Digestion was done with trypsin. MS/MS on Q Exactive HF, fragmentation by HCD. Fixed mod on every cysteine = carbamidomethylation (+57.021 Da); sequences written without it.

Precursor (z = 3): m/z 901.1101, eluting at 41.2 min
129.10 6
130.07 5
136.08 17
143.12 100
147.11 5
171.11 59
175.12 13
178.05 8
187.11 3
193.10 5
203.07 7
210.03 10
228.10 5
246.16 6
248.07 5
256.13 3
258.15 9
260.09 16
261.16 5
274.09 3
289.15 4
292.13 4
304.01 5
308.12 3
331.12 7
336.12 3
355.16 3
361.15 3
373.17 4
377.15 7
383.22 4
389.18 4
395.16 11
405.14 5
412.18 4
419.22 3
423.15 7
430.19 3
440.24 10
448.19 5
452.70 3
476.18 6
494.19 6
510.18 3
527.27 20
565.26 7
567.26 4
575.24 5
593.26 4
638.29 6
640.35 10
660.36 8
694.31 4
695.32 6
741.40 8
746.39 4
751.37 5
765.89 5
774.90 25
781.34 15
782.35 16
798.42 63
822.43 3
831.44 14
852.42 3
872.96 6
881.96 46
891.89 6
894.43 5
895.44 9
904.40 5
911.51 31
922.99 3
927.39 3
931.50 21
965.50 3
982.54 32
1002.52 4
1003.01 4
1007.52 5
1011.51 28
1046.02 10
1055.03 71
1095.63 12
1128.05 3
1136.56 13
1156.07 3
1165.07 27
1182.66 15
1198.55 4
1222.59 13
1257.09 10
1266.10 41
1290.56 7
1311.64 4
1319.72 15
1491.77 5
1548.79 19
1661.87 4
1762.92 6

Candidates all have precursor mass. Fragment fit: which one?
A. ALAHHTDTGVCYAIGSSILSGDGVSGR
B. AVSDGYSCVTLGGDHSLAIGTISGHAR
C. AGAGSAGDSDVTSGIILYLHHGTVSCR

AVSDGYSCVTLGGDHSLAIGTISGHAR, labeled B. Matching the b and y ions to the spectrum gives 1 for A, 34 for B and 1 for C.

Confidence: 0.99
Labelled peaks:
* 143.12 = a2
* 1055.03 = y21^2
* 798.42 = y8
* 171.11 = b2
* 881.96 = y18^2
* 1266.10 = y25^2
* 982.54 = y10
* 911.51 = y9
* 1011.51 = y20^2
* 1165.07 = y23^2
* 774.90 = y16^2
* 931.50 = y19^2
* 527.27 = y5
* 1548.79 = y16
* 136.08 = immonium Y
* 260.09 = internal SDG
* 1319.72 = y13
* 1182.66 = y12
* 831.44 = y17^2
* 1222.59 = y24^2
* 1136.56 = y22^2
* 175.12 = y1
* 1095.63 = y11
* 1046.02 = y21-H2O^2
* 640.35 = y6
* 1257.09 = y25-H2O^2
* 440.24 = y4
* 258.15 = b3
* 895.44 = precursor-NH3^3
* 741.40 = y7
* 660.36 = y13^2
* 203.07 = internal SD
* 423.15 = internal SDGY
* 565.26 = a6
* 246.16 = y2
* 872.96 = y18-H2O^2
* 1762.92 = y18
* 248.07 = internal SC
* 448.19 = internal SCVT
* 1491.77 = y15
* 765.89 = y16-H2O^2
* 575.24 = b6-H2O
* 1003.01 = y20-NH3^2
* 373.17 = b4
* 1661.87 = y17
* 593.26 = b6
* 383.22 = y3
* 412.18 = b5-H2O
* 746.39 = y15^2
* 187.11 = internal VS
* 922.99 = y19-NH3^2
* 1128.05 = y22-NH3^2
* 355.16 = b4-H2O
* 308.12 = internal GYS
* 336.12 = internal DGY
* 1156.07 = y23-H2O^2
* 822.43 = y17-H2O^2
* 430.19 = b5
* 361.15 = internal CVT